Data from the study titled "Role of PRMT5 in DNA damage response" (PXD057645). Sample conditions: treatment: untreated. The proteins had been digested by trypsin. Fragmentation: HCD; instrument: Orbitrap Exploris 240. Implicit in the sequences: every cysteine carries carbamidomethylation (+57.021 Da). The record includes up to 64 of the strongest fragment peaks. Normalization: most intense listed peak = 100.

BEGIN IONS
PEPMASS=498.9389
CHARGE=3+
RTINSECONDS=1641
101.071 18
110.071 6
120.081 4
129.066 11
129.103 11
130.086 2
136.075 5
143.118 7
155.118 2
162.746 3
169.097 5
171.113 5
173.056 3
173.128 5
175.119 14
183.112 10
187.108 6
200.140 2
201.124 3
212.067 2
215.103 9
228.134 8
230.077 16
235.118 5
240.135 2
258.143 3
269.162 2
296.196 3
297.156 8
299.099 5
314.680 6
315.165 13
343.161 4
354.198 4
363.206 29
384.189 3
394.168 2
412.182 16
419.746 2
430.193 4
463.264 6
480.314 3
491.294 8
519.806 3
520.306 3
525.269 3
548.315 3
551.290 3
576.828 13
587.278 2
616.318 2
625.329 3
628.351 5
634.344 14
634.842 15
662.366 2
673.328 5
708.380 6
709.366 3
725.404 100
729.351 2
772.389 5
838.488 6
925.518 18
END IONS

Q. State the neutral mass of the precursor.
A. Result 1493.795 Da; calc: (m/z − 1.00728) × 3.

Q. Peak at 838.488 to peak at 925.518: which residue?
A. The peaks are 87.030 apart, matching serine (S) with residue mass 87.032.

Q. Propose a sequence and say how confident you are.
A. GAVDGGLSIPHSTKR
Conf.: confident

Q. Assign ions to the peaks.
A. y1 (175.119); y4 (491.294); y5 (628.351); y5 2+ (314.680); y6 (725.404); y6 2+ (363.206); y7 (838.488); y7 2+ (419.746); y8 (925.518); y8 2+ (463.264); y9 2+ (519.806); y10 2+ (548.315); y11 2+ (576.828); y12 2+ (634.344); b2 (129.066); b3 (228.134); b4 (343.161); y6-NH3 (708.380); y6-H2O 2+ (354.198); y12-H2O 2+ (625.329); a2 (101.071); a3 (200.140); a4 (315.165); internal AV-CO (143.118); internal AV (171.113); internal DG (173.056); internal LS-CO (173.128); internal LS-H2O (183.112); internal VD-CO (187.108); internal LS (201.124); internal VD (215.103); internal DGG (230.077); internal PH (235.118); internal GLS-H2O (240.135); internal GLS (258.143); internal PHSTK (551.290); Imm-H (110.071); y9 2+ isotope (520.306); y12 2+ isotope (634.842)

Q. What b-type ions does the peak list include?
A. b2, b3 and b4.

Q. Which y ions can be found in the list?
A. y1, y4, y5, y6, y7, y8, y9, y10, y11 and y12.

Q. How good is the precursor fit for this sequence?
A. Since the calculated m/z is 498.9390, the error works out to -0.1 ppm.